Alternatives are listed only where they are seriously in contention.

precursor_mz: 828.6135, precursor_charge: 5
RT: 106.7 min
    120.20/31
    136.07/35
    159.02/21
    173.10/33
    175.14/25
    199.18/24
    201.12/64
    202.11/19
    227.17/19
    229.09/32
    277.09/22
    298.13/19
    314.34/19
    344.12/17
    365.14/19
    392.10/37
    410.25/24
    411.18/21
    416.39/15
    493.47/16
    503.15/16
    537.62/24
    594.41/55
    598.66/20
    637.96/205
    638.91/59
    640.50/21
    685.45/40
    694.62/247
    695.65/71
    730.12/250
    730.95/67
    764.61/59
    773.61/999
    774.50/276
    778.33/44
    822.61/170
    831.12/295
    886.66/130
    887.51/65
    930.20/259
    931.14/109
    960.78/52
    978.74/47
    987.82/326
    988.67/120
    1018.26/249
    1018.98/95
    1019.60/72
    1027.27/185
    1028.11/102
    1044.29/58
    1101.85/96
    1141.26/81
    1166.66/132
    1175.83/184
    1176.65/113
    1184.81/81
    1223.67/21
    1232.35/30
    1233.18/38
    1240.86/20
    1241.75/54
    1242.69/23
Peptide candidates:
#1 EPSNPDRLKGFGYAEFEDLDSLLSALSLNEESLGNRR | 0.99
Monoisotopic mass: 4138.0243 Da
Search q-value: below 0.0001
Taxon: Mus musculus
Measured neutral mass: 4138.031 Da
Stretches of unproven order: E1-P2, S3-F11, G12-E17, L28-R36
Fragment annotation: {"F immonium": 120.20, "Y immonium": 136.07, "y1": 175.14, "a2": 199.18, "b2": 227.17, "b4-H2O": 410.25, "y10 2+": 594.41, "y11 2+": 637.96, "y12 2+": 694.62, "y13 2+": 730.12, "y14 2+": 773.61, "b7-H2O": 778.33, "y16 2+": 886.66, "y17 2+": 930.20, "y18 2+": 987.82, "b18-H2O 2+": 1018.26, "b9-H2O": 1019.60, "b18 2+": 1027.27, "y19 2+": 1044.29, "y20 2+": 1101.85, "b20 2+": 1141.26, "b32 3+ or b21-H2O 2+": 1175.83, "b21 2+": 1184.81, "b11-H2O": 1223.67, "b11": 1241.75, "b11 iso1": 1242.69}

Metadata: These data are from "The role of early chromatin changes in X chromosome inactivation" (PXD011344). The analysed material came from Mus musculus. The sample: strain: TX1072 female embryonic stem cell line or derived clone; material: embryonic stem cell nuclear extract; extract: anti-FLAG immunoprecipitation, on-bead digest. Digestion enzyme: trypsin. The mass spectrometer used was Orbitrap Fusion, with HCD as the fragmentation method. MS2 resolution: low (0.5 m/z tolerance).